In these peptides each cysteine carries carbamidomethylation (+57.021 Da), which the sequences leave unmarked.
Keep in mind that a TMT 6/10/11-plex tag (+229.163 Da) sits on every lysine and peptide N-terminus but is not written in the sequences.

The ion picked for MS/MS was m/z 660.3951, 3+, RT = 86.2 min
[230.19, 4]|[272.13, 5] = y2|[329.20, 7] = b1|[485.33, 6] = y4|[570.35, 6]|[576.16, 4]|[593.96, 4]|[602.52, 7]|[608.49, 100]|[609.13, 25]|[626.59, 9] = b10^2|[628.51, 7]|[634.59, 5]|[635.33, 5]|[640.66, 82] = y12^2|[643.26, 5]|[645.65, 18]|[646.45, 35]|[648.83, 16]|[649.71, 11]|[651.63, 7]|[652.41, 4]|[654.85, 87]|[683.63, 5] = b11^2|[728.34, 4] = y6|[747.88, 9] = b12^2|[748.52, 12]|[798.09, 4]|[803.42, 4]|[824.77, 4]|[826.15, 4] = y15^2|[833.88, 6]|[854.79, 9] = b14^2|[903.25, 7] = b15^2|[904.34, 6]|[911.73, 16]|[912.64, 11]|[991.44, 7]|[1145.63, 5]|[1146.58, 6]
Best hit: VTIRPAATLVNEGRPR
Conf.: 90%
Chemical formula: C83[13C]4H152N27[15N]O24 | Bond coverage: 7 of 15 | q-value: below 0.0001 | Protein match: Protein mono-ADP-ribosyltransferase PARP14 (PARP14, Q460N5) | Residues: 364-379 | Species: Homo sapiens | Neutral mass: 1978.163 Da | Residues whose order the peaks leave open: T2-R4, P5-V10, G13-R14

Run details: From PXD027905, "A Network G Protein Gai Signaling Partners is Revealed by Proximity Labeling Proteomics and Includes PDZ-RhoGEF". Derived from Homo sapiens. Protease for the digest: trypsin. Setup: Orbitrap Fusion, CID. MS2 resolution: low (0.5 m/z tolerance).